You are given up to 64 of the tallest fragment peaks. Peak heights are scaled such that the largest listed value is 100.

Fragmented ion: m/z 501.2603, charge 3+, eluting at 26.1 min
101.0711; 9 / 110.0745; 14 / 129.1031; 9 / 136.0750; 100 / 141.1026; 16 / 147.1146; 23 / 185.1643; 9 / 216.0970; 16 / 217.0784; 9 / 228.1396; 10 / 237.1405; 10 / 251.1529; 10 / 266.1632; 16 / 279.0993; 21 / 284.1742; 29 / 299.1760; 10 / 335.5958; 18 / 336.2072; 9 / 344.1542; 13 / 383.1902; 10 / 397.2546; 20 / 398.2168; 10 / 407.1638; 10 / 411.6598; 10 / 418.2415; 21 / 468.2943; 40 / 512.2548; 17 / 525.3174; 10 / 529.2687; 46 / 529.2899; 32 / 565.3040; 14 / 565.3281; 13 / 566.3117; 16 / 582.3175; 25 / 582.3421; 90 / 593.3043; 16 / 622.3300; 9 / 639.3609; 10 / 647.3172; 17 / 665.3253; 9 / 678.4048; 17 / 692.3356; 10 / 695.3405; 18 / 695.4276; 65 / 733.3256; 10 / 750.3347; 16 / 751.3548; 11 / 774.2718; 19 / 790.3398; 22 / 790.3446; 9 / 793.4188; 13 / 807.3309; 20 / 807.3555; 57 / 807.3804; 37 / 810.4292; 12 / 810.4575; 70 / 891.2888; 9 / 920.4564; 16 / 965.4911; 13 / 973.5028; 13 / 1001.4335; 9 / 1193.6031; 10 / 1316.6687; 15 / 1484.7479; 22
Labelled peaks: 147.1146 [y1 +K] | 284.1742 [y2 +H] | 397.2546 [y3 +L] | 468.2943 [y4 +A] | 582.3421 [y5 +N] | 695.4276 [y6 +L] | 810.4575 [y7 +D] | 973.5028 [y8 +Y] | 1316.6687 [y11 +SQQ] | 529.2687 [b4] | 692.3356 [b5 +Y] | 807.3555 [b6 +D] | 920.4564 [b7 +L] | 129.1031 [y1-H2O] | 266.1632 [y2-H2O] | 565.3040 [y5-NH3] | 678.4048 [y6-NH3] | 793.4188 [y7-NH3] | 512.2548 [b4-NH3] | 790.3398 [b6-NH3] | 251.1529 [internal-LH] | 279.0993 [internal-YD] | 299.1760 [internal-LNA] | 101.0711 [immonium Q] | 110.0745 [immonium H] | 136.0750 [immonium Y]
Peptide candidates: {"[+57.0215]-KSQQYDLNALHK": "good, 85%"}
Chemical formula: C65H104N20O21; Intensity explained: 59%; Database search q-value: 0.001

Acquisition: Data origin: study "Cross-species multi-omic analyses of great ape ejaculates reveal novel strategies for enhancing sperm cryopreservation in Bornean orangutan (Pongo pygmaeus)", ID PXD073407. Organisms in this study: Pan troglodytes and Pongo pygmaeus. The sample: material: seminal plasma. Protein cleavage by trypsin. Data were collected on Orbitrap Fusion.